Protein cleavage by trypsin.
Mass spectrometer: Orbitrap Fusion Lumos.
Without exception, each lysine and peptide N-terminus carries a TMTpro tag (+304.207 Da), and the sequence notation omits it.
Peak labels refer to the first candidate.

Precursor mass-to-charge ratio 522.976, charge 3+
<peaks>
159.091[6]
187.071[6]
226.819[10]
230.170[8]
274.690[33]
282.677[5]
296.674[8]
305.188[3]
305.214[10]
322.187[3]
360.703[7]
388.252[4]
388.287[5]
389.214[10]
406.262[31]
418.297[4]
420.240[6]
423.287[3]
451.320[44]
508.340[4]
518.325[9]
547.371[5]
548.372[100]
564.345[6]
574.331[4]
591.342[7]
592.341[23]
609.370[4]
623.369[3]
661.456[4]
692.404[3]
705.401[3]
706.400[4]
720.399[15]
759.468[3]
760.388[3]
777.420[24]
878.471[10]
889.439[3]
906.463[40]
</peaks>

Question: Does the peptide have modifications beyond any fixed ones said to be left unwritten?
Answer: No reportable modification.

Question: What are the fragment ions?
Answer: [(451.320, "y1 +K"), (548.372, "y2 +P"), (274.690, "y2++"), (661.456, "y3 +L"), (406.262, "b1 +T"), (592.341, "b2 +W"), (720.399, "b3 +Q"), (777.420, "b4 +G"), (906.463, "b5 +E"), (574.331, "b2-H2O"), (760.388, "b4-NH3"), (889.439, "b5-NH3"), (564.345, "a2"), (692.404, "a3"), (878.471, "a5"), (187.071, "GE internal"), (159.091, "immonium W"), (305.214, "cleaved tag")]

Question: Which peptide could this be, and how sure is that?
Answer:
* TWQGELPK (almost certain)

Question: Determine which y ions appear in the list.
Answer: y1, y2 and y3.

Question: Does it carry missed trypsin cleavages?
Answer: The peptide contains none.